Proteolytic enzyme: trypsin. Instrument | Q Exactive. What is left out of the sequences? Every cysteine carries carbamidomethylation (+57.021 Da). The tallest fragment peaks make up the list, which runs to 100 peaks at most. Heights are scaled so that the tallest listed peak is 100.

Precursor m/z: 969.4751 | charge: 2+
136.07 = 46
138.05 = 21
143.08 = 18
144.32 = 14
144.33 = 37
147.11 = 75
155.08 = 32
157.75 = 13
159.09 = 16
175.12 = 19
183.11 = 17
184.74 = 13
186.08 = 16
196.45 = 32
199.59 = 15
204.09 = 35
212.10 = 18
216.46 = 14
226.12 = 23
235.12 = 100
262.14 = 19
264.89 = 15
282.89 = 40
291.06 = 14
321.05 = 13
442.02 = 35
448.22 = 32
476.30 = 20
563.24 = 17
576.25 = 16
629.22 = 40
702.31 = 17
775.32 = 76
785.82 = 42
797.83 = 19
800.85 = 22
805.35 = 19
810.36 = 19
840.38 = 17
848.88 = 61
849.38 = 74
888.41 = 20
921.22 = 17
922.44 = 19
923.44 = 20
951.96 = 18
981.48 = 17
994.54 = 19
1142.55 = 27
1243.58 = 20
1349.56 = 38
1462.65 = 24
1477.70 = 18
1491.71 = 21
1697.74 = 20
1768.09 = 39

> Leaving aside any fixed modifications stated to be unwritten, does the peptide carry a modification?
None to report.

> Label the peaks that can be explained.
147.11	y1
159.09	imm W
262.14	y2
448.22	y3
476.30	b4
563.24	y4
629.22	int(PDDWD)
775.32	y6
848.88	y14^2+
849.38	y14^2+ M+1
888.41	y7
1349.56	y11
1462.65	y12

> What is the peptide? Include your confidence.
LKPHLMSQDIPDDWDK
Reliability: very strong, 99%
Competing matches: none

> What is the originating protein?
Protein disulfide-isomerase (P4HB, A0A671TNP4), residues 349 to 364.

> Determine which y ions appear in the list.
y1, y2, y3, y4, y6, y7, y11, y12 and y14.

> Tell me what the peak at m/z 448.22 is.
The peak at m/z 448.22 belongs to y3, i.e. the last 3 residues (WDK), charge 1+.

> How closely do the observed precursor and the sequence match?
Error in ppm: +0.2 (calculated m/z 969.4749).